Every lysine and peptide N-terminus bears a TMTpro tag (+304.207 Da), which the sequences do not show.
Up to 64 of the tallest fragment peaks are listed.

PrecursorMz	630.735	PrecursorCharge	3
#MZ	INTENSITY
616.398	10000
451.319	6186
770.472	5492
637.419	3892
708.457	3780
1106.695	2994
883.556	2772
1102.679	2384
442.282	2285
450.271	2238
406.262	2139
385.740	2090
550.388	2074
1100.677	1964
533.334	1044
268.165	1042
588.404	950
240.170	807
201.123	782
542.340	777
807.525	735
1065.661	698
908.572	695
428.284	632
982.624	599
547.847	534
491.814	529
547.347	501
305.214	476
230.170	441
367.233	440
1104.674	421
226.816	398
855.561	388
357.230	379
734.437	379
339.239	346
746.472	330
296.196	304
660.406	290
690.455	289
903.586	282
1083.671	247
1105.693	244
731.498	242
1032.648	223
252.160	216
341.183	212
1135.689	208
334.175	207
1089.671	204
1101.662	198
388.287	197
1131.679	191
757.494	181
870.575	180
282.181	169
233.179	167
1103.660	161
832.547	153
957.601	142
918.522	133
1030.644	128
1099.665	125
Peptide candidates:
1. TPLPGLVTVASVK (almost certain, 99%)
Calculated mass: 1889.1847 Da
Protein match: Ribosome-binding factor A (rbfA, Q6MMS5)
Species: Bdellovibrio bacteriovorus
Neutral mass: 1889.183 Da
Order not shown by the fragments: P2-L3, P4-G5
Labelled peaks: 201.123 is internal VT, 268.165 is internal LPG, 305.214 is intact tag, 367.233 is internal PGLV, 406.262 is b1+, 451.319 is y1+, 550.388 is y2+, 588.404 is a3+, 616.398 is b3+, 637.419 is y3+, 708.457 is y4+, 770.472 is b5+, 807.525 is y5+, 855.561 is a6+, 883.556 is b6+, 908.572 is y6+, 982.624 is b7+, 1065.661 is b8-H2O+, 1083.671 is b8+

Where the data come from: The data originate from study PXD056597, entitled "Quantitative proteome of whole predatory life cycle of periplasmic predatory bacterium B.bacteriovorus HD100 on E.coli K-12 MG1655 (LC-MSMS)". The sample was obtained from Bdellovibrio bacteriovorus HD100. Conditions of this sample: strain: HD100 and K-12 MG1655; material: cell pellet; genotype: wild type; medium: Ca/HEPES buffer. The peptides come from proteins digested with trypsin. Instrument for these spectra: Orbitrap Fusion Lumos.